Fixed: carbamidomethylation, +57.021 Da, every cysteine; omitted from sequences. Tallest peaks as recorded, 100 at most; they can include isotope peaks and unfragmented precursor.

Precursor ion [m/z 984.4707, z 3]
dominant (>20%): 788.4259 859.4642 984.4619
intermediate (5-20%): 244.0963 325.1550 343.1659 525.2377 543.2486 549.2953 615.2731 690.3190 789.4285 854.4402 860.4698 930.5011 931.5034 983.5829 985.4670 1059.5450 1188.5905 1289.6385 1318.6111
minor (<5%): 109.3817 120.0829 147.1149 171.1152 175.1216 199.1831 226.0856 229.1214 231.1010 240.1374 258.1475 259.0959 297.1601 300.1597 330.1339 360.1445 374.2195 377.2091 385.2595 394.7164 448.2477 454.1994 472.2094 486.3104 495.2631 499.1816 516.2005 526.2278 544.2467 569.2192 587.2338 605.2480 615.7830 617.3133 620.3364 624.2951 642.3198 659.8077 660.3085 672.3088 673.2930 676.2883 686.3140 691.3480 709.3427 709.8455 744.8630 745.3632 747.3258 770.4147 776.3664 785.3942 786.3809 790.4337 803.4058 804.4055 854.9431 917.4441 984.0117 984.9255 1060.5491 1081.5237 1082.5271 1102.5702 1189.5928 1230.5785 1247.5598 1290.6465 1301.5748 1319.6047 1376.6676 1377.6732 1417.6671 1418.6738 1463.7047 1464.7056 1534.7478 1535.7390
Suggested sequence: ENVEAFLNGDSAAVASSTEEAAPAATATEK - 90%
Elemental formula: C123H195N33O51
Calculated mass: 2950.3680 Da
Backbone bonds with an ion: 23 of 29
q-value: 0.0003
Measured neutral mass: 2950.390 Da
Residues the ladder does not order: E1-N2, G9-A12, P23-A24, T28-E29
Peak annotations:
120.0829: imm F
147.1149: y1
171.1152: internal AV
226.0856: b2-H2O
229.1214: internal VE
231.1010: internal TE
240.1374: internal AAP
244.0963: b2
258.1475: y2-H2O
259.0959: internal EE
300.1597: internal VEA
325.1550: b3-H2O
330.1339: internal EEA
343.1659: b3
360.1445: internal TEE
377.2091: y3
394.7164: y8 2+
448.2477: y4
454.1994: b4-H2O
472.2094: b4
525.2377: b5-H2O
543.2486: b5
544.2467: b5 13C
549.2953: y5
620.3364: y6
672.3088: b6-H2O
673.2930: b6-NH3
690.3190: b6
770.4147: y8-H2O
785.3942: b7-H2O
786.3809: b7-NH3
788.4259: y8
789.4285: y8 13C
790.4337: y8 13C2
803.4058: b7
804.4055: b7 13C
859.4642: y9
860.4698: y9 13C
917.4441: b8
930.5011: y10
931.5034: y10 13C
1059.5450: y11
1060.5491: y11 13C
1188.5905: y12
1189.5928: y12 13C
1247.5598: b12
1289.6385: y13
1290.6465: y13 13C
1301.5748: b13-NH3
1318.6111: b13
1319.6047: b13 13C
1376.6676: y14
1377.6732: y14 13C
1417.6671: b14
1418.6738: b14 13C
1463.7047: y15
1464.7056: y15 13C
1534.7478: y16
1535.7390: y16 13C

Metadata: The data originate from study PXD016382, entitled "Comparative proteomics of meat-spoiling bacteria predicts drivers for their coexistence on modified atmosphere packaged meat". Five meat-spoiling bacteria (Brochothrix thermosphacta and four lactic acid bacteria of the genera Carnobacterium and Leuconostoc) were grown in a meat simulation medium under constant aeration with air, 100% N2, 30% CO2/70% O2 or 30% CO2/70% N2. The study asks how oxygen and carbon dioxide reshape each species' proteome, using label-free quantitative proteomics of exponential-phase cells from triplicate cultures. Experimental condition: material: bacterial cells; medium: meat simulation medium; time: exponential growth phase. The peptides come from proteins digested with trypsin. Instrument = Q Exactive HF-X; fragmentation = HCD.